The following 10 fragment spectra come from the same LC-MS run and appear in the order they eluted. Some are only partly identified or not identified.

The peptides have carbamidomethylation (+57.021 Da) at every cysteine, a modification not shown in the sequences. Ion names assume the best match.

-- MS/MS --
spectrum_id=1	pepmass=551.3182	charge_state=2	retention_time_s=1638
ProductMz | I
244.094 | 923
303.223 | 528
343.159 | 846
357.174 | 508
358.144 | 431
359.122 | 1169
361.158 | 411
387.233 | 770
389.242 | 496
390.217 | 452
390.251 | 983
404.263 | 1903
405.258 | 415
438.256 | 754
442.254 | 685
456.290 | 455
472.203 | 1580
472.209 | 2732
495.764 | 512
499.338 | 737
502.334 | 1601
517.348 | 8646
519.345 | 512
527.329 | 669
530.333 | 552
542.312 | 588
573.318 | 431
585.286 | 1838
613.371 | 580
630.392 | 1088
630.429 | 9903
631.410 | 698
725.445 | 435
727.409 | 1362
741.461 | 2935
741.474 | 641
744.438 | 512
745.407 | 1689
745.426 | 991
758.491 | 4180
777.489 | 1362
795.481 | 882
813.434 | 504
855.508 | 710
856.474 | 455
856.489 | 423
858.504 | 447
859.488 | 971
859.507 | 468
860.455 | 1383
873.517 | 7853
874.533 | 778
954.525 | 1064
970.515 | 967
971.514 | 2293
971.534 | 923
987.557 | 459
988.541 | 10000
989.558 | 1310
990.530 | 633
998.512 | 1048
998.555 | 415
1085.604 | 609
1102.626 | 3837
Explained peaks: 244.09 -> int. N[Deamidated]Q, 357.17 -> int. N[Deamidated]QI, 359.12 -> int. DN[Deamidated]Q, 387.23 -> y3-NH3+, 404.26 -> y3+, 472.20 -> b4+, 499.34 -> y4-H2O+, 517.35 -> y4+, 542.31 -> precursor-H2O++, 585.29 -> b5+, 630.43 -> y5+, 741.46 -> y6-NH3+, 758.49 -> y6+, 855.51 -> y7-H2O+, 856.49 -> y7-NH3+, 873.52 -> y7+, 971.51 -> y8-NH3+, 988.54 -> y8+
Peptide: IDN[Deamidated]QIITRK (confidence 0.85); alternatively IDNQ[Deamidated]IITRK (confidence 0.15)

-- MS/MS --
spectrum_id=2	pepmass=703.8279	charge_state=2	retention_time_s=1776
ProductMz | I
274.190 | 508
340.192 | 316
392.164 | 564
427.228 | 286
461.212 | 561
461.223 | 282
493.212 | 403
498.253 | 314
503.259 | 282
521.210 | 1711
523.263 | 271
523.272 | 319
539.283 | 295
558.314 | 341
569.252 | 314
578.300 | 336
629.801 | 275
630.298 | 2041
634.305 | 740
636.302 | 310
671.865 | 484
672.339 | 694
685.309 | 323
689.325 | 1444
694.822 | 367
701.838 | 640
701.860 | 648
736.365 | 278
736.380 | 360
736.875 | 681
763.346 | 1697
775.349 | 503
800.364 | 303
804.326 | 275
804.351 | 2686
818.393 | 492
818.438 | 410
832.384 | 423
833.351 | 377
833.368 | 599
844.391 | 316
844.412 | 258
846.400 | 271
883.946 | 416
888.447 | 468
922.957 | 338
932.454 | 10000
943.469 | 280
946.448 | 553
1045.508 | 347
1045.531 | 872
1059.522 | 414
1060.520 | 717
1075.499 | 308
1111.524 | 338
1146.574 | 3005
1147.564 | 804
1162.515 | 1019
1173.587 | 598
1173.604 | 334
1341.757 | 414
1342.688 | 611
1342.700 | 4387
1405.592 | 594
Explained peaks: no assignments
Peptide: no confident match

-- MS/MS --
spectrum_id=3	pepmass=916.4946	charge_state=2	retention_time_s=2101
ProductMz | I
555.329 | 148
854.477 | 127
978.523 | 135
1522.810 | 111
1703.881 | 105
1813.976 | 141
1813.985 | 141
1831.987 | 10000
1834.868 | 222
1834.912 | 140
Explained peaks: 555.33 -> b6+, 854.48 -> b9+, 978.52 -> y8+, 1522.81 -> b15+, 1703.88 -> y16+, 1831.99 -> precursor+
Peptide: KVGGVNPTTPIQ[Deamidated]TIDYK (confidence 0.80)

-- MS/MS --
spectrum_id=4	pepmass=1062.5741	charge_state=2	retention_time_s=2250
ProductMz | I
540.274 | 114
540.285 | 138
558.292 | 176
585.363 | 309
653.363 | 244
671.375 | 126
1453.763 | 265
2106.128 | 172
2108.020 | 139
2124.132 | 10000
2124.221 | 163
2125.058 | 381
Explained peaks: 540.27 -> b6-H2O+, 558.29 -> b6+, 585.36 -> y5+, 653.36 -> b7-H2O+, 671.38 -> b7+, 1453.76 -> y13+, 2124.13 -> precursor+
Peptide: TGQVATIPISDQ[Deamidated]GRNPIEVK (confidence 0.25); alternatively TGQVATIPISDQGRN[Deamidated]PIEVK (confidence 0.25)

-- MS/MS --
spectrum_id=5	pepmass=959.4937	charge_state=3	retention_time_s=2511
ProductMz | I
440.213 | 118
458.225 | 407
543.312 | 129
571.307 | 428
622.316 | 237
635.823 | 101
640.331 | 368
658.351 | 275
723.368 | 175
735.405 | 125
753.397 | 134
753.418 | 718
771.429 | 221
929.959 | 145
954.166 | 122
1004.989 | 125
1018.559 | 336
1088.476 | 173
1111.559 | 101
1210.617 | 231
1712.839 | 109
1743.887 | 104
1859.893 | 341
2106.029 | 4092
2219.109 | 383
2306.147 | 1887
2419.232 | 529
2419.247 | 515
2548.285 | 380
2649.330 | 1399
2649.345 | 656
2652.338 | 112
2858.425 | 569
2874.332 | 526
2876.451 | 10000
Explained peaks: 440.21 -> b4-H2O+, 458.23 -> b4+, 543.31 -> a5+, 571.31 -> b5+, 635.82 -> y12++, 640.33 -> b6-H2O+, 658.35 -> b6+, 723.37 -> y7+, 753.42 -> b7-H2O+, 771.43 -> b7+, 929.96 -> b18++, 1004.99 -> y20++, 1018.56 -> y10+, 1743.89 -> b17+, 2106.03 -> y21+, 2219.11 -> y22+, 2306.15 -> y23+, 2419.23 -> y24+, 2548.29 -> y25+, 2649.33 -> y26+, 2876.45 -> precursor+
Peptide: NITQ[Deamidated]ISIPGTHDSGALHDPVVGPSYTAK (confidence 0.75); alternatively N[Deamidated]ITQISIPGTHDSGALHDPVVGPSYTAK (confidence 0.15)

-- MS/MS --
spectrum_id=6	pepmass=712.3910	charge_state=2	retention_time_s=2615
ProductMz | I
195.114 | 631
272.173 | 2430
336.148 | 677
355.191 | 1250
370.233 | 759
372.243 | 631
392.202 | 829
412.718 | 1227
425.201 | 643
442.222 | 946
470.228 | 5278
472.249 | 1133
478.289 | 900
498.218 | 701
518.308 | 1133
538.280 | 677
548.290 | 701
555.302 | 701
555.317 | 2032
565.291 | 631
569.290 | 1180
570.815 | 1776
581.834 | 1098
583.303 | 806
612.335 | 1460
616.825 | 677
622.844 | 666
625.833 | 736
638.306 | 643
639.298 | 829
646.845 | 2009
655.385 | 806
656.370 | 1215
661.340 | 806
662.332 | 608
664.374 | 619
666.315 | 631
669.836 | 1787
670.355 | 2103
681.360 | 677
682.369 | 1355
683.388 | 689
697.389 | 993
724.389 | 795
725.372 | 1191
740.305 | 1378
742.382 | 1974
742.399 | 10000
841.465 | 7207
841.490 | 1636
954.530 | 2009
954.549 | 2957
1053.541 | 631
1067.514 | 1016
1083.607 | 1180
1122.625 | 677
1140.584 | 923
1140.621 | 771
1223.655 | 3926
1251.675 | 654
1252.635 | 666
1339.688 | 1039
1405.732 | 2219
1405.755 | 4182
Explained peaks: 272.17 -> y2+, 412.72 -> y7-NH3++, 470.23 -> b5+, 518.31 -> y4+, 555.32 -> a6+, 565.29 -> b6-H2O+, 570.82 -> y10++, 583.30 -> b6+, 612.34 -> y11++, 646.85 -> y12-H2O++, 664.37 -> b7-H2O+, 682.37 -> b7+, 724.39 -> y6-H2O+, 725.37 -> y6-NH3+, 742.40 -> y6+, 841.47 -> y7+, 954.55 -> y8+, 1053.54 -> b10+, 1083.61 -> y9+, 1122.63 -> y10-H2O+, 1140.62 -> y10+, 1223.66 -> y11+
Peptide: LST[Dehydrated]GELVSHFVPR (confidence 0.90)

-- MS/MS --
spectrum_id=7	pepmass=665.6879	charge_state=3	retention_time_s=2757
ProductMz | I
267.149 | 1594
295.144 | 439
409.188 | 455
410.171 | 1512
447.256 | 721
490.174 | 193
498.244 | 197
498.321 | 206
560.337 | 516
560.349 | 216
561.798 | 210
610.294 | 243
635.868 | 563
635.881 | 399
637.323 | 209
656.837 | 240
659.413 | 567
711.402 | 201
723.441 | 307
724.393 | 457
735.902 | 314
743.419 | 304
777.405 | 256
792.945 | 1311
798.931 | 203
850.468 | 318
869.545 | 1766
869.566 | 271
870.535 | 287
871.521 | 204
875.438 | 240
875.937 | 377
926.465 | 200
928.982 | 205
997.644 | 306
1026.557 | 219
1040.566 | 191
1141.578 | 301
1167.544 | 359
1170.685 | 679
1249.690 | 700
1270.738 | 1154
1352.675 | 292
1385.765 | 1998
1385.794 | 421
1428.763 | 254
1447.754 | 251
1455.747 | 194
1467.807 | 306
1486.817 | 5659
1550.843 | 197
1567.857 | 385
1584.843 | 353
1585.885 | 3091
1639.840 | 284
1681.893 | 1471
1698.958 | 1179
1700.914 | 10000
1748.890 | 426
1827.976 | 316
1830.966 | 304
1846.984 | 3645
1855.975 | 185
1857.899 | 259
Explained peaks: 267.15 -> a2+, 295.14 -> b2+, 410.17 -> b3+, 447.26 -> y4+, 560.34 -> y5+, 610.29 -> b5+, 635.87 -> y12++, 659.41 -> y6+, 743.42 -> y14++, 792.95 -> y15++, 850.47 -> y16++, 869.55 -> y8+, 997.64 -> y9+, 1270.74 -> y12+, 1467.81 -> y14-H2O+, 1567.86 -> y15-NH3+, 1681.89 -> y16-H2O+, 1748.89 -> b16+, 1846.98 -> y17+
Peptide: FFN[Deamidated]VTNTGDKPLVLSNVK isolated at M+1 (confidence 0.55); alternatively FFN[Deamidated]VTN[Deamidated]TGDKPLVLSNVK (confidence 0.25); alternatively FFNVTN[Deamidated]TGDKPLVLSNVK isolated at M+1 (confidence 0.05)

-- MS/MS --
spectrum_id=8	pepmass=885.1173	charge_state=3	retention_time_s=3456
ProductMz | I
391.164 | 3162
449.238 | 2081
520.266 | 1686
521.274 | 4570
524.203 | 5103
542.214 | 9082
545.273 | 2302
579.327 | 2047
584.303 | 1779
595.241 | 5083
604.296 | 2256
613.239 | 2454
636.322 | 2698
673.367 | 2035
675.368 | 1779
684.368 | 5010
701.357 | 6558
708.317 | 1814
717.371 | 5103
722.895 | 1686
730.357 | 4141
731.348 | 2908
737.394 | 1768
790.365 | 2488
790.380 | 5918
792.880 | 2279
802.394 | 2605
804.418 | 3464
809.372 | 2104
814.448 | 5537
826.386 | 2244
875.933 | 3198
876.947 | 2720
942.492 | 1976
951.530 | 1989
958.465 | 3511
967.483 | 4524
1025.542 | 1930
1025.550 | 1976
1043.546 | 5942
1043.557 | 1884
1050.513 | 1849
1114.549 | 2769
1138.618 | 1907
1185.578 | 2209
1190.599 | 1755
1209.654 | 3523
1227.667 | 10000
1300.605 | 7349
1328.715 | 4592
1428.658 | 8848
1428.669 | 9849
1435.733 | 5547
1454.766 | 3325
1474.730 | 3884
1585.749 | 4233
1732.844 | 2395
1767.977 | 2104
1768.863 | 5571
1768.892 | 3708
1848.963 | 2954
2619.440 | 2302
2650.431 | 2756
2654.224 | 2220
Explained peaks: 545.27 -> b5+, 673.37 -> a7+, 701.36 -> b7+, 717.37 -> y6-NH3+, 814.45 -> b8+, 942.49 -> b9+, 967.48 -> y17-H2O++, 1025.54 -> b10-H2O+, 1043.56 -> b10+, 1138.62 -> b11-H2O+, 1209.65 -> b12-H2O+, 1227.67 -> b12+
Peptide: YIGPNGVLQTLAADQYDVWSNTVK isolated at M+1 (confidence 0.65); alternatively YIGPNGVLQTLAADQYDVWSN[Deamidated]TVK (confidence 0.10)

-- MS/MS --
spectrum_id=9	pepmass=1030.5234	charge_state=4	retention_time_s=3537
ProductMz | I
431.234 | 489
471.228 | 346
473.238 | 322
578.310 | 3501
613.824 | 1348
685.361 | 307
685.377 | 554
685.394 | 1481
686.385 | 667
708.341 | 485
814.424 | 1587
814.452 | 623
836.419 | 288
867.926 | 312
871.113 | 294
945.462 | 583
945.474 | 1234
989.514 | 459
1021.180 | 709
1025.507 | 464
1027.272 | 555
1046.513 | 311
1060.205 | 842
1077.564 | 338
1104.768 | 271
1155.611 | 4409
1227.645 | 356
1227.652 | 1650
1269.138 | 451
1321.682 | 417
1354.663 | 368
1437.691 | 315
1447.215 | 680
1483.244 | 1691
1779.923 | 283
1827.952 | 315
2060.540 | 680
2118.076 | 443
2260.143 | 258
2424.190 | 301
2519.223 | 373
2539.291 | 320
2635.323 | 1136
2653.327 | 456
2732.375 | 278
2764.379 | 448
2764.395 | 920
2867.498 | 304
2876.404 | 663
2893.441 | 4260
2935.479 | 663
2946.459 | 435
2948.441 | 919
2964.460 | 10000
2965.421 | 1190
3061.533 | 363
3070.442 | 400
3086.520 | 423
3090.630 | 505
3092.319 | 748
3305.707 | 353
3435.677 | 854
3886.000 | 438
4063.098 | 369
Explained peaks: 471.23 -> int. PIME, 473.24 -> y8++, 578.31 -> y10++, 613.82 -> y11++, 685.39 -> y6+, 814.42 -> y7+, 945.47 -> y8+, 1021.18 -> b27+++, 1046.51 -> b9+, 1155.61 -> y10+, 1269.14 -> b22++, 1321.68 -> b11+, 1447.22 -> b25++, 2424.19 -> b21+, 2519.22 -> b22-H2O+, 2764.38 -> b24+, 2876.40 -> b25-NH3+, 2893.44 -> b25+, 2946.46 -> b26-H2O+, 2964.46 -> b26+, 3061.53 -> b27+
Peptide: FSDNENLIIKFPDAEGNIKN[Deamidated]YIVQEAPIMEPELQAK (confidence 0.35); alternatively FSDNENLIIKFPDAEGN[Deamidated]IKNYIVQEAPIMEPELQAK (confidence 0.35)

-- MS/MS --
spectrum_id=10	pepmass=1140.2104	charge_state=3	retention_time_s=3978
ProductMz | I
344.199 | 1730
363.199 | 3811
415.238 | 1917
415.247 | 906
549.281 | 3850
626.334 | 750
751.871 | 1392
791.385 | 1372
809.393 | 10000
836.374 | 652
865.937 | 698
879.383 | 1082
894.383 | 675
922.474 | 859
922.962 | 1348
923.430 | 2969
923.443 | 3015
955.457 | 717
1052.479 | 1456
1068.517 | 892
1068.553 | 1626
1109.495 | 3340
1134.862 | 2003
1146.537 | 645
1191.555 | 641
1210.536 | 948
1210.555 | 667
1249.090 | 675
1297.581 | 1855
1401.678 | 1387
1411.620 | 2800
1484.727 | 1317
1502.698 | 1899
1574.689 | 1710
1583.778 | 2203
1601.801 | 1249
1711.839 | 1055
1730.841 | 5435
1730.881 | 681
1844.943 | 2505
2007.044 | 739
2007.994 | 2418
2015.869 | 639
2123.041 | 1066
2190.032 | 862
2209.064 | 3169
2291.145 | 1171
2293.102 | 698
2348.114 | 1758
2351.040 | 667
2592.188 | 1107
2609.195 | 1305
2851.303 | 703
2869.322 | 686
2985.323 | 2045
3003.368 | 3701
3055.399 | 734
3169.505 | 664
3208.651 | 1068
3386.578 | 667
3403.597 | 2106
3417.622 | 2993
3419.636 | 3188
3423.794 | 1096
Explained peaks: 344.20 -> b3+, 363.20 -> y3+, 415.24 -> b4+, 549.28 -> y4+, 626.33 -> b6+, 791.39 -> y6-H2O+, 809.39 -> y6+, 923.44 -> y7+, 955.46 -> b10+, 1052.48 -> y8+, 1068.55 -> b11+, 1109.50 -> y9+, 1210.56 -> y10+, 1297.58 -> y11+, 1401.68 -> b14+, 1411.62 -> y12+, 1484.73 -> b15-H2O+, 1574.69 -> y13+, 1583.78 -> b16-H2O+, 1601.80 -> b16+, 1730.84 -> b17+, 2190.03 -> b21-H2O+, 2348.11 -> b23-H2O+, 2592.19 -> b25-NH3+, 2609.20 -> b25+, 2851.30 -> b27-H2O+, 2869.32 -> b27+, 2985.32 -> y27-H2O+, 3003.37 -> y27+, 3055.40 -> b28+, 3169.51 -> y29-H2O+, 3417.62 -> precursor+
Peptide: VMLAPNGGNTIADFTVELYNSTGENPYWTSR isolated at M+1 (confidence 0.85)

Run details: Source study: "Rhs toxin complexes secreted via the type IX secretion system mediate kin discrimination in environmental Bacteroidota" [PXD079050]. Organism of origin: Chryseobacterium nematophagum. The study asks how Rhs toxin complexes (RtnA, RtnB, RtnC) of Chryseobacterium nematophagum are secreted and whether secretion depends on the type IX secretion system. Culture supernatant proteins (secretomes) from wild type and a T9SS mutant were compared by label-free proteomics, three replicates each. Overnight culture supernatants were filtered and proteins precipitated with TCA, then digested with trypsin by FASP. Peptides were run by nanoLC on a C18 Aurora column coupled to a timsTOF HT in DDA-PASEF mode. Conditions of this sample: material: culture supernatant (secreted proteins); genotype: wild type; time: overnight culture; extract: TCA precipitation. Proteins were proteolysed with trypsin. The instrument used was timsTOF HT.